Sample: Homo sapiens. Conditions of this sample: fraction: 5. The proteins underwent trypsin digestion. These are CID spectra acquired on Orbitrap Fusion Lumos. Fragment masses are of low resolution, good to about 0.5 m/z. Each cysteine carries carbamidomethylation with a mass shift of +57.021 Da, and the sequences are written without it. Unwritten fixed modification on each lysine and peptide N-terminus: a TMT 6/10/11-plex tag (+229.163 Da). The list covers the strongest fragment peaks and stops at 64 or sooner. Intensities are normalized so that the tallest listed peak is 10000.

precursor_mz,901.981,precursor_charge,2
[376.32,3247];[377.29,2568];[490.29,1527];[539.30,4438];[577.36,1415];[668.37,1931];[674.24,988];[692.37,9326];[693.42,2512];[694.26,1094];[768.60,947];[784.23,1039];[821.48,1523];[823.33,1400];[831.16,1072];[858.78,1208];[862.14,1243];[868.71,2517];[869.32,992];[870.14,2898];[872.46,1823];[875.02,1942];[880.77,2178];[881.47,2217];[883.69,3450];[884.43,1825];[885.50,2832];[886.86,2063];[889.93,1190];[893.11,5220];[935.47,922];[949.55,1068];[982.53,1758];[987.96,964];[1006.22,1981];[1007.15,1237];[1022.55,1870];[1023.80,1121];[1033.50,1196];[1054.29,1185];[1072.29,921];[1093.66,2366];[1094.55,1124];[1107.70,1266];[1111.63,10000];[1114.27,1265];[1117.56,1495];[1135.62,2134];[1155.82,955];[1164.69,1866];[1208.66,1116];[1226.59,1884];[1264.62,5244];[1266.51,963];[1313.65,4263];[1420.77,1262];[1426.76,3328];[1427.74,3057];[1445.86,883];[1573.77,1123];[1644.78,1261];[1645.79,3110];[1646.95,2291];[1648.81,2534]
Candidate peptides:
* FLSDENSLEYK [99%]
Modifications: only the fixed ones
Formula: C76[13C]8H129N15[15N]2O26
Calculated mass: 1801.9504 Da
Intensity explained: 51%
Backbone bonds with an ion: 10 of 10
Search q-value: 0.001
Observed mass: 1801.947 Da
Termini: one end was not made by the enzyme
Fragment matches: {"1111.63": "y7", "692.37": "b4", "1264.62": "b9", "893.11": "prec-H2O++", "539.30": "y2", "1313.65": "y9", "1426.76": "y10", "376.32": "y1", "377.29": "b1", "693.42": "b4 M+1", "1093.66": "y7-H2O", "1135.62": "b8", "668.37": "y3", "1226.59": "y8", "1022.55": "b7", "982.53": "y6", "490.29": "b2", "821.48": "b5", "1117.56": "b8-H2O", "577.36": "b3", "1208.66": "y8-H2O", "935.47": "b6"}